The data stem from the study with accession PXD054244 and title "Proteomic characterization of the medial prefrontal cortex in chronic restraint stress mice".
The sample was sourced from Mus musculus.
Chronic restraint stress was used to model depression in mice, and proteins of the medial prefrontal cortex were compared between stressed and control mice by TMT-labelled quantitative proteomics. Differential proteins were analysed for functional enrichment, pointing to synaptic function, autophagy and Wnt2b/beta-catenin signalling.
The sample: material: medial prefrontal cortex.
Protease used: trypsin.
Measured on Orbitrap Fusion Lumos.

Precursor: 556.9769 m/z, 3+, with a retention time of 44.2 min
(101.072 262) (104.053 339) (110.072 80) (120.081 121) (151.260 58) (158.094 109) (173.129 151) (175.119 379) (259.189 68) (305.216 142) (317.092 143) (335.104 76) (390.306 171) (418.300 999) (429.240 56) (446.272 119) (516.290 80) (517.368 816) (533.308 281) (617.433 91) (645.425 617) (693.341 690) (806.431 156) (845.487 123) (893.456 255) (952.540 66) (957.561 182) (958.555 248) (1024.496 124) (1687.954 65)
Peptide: [+304.2071]-LVQMSIC[+57.0215]SSLAR
P(correct): 99%
Competing matches: -
Mods: a TMTpro tag on the N-terminus and carbamidomethylation on C7
Elemental formula: C64[13C]7H126N18[15N]2O21S2
Monoisotopic mass: 1667.9023 Da
Precursor mass error: +3.9 ppm
Intensity explained: 83%
Cleavages seen: 9 of 11
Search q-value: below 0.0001
Protein: 3'(2'),5'-bisphosphate nucleotidase 1 (Bpnt1, Q9Z0S1)
Protein positions: 53-64
Measured neutral mass: 1667.909 Da
Order not shown by the fragments: S9-A11
Fragment annotation: y1 175.119; y4 446.272; y5 533.308; y6 693.341; y7 806.431; y8 893.456; y9 1024.496; b1 418.300; b2 517.368; b3 645.425; y1-NH3 158.094; b5-H2O 845.487; a1 390.306; a3 617.433; internal C[+57.0215]SS-H2O 317.092; internal C[+57.0215]SS 335.104; immonium Q 101.072; immonium M 104.053; intact tag 305.216